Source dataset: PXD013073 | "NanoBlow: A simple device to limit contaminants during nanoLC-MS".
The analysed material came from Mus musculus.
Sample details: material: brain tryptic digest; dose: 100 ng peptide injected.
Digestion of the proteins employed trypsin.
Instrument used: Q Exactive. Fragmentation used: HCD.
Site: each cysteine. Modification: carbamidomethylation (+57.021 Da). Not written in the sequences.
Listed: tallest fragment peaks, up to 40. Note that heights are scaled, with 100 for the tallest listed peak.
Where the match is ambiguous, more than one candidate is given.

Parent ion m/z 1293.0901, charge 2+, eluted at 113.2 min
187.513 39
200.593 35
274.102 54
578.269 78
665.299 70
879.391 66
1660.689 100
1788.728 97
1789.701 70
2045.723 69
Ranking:
1. ASDLPLSIECFMNDIDVSGTMNR (toss-up)
Precursor neutral mass: 2584.166 Da
Assigned peaks: [(578.269, "y5"), (665.299, "y6 +S"), (879.391, "y8 +DV"), (1788.728, "y15"), (274.102, "b3 +ASD")]